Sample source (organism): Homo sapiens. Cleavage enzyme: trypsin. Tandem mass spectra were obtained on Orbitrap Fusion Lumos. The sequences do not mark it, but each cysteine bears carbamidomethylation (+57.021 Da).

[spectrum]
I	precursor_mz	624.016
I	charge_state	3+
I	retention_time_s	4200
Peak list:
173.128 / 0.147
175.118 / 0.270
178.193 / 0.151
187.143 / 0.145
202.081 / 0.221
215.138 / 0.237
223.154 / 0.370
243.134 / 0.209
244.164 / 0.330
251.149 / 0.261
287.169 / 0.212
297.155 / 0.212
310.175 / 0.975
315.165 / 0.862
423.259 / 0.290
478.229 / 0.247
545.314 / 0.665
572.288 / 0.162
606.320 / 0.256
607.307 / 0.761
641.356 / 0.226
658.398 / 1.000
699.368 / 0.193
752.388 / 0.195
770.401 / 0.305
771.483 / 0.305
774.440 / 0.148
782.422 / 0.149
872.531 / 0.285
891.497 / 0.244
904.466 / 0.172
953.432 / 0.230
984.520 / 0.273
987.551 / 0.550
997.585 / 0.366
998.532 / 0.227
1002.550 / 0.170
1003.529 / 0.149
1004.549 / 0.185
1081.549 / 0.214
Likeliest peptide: [-17.0265]-QTGKTSIAIDTIINQKR - near certain, 99%
Matched intensity: 33%
Bond coverage: 8 of 16
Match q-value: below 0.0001
Protein: ATP synthase F(1) complex subunit alpha, mitochondrial (ATP5F1A, P25705)
Organism: Homo sapiens
Residues whose order the peaks leave open: Q1-I7, N14-K16
Fragment annotation:
658.40 → y5
545.31 → y4
987.55 → y8
770.40 → b8
771.48 → y6
872.53 → y7
175.12 → y1
1081.55 → b11-H2O
287.17 → int TGK
752.39 → b8-H2O
699.37 → b7